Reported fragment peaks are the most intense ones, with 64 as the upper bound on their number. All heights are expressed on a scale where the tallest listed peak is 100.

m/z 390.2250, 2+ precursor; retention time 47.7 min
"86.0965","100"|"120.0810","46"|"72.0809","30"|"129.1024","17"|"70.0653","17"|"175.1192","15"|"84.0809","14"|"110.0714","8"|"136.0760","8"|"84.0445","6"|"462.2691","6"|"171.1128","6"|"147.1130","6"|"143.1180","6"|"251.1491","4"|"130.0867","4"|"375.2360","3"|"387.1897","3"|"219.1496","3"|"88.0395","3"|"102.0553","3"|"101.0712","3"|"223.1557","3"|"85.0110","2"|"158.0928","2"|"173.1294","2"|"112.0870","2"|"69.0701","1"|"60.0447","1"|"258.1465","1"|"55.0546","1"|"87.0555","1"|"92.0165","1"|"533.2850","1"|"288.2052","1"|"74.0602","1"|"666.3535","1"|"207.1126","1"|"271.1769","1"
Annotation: 60.0447: immonium S; 86.0965: immonium L/I; 112.0870: immonium R-NH3; 120.0810: immonium F; 143.1180: a2; 158.0928: y1-NH3; 171.1128: b2; 175.1192: y1; 271.1769: y2-NH3; 288.2052: y2; 375.2360: y3; 462.2691: y4; 666.3535: y6
Best hit: LGFSSLR - 0.99
PTMs: none
Chemical formula: C35H58N10O10
Calculated monoisotopic mass: 778.4337 Da
Bonds covered: 6 of 6
Source protein: RAP domain-containing protein (BN1205_031130, B9QN87)
Position in protein: 719-725
Precursor neutral mass: 778.435 Da
Residues the ladder does not order: none

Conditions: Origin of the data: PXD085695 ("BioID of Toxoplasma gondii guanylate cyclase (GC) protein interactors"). Sampled organism(s): Toxoplasma gondii RH. Conditions of this sample: strain: RH; material: tachyzoites (purified from human foreskin fibroblasts); treatment: biotin 160 µM; time: 18 h; medium: D10 medium on human foreskin fibroblasts; extract: streptavidin pull-down of biotinylated proteins, on-bead trypsin digest. The protease used was trypsin. The experiment used Q Exactive as its mass spectrometer.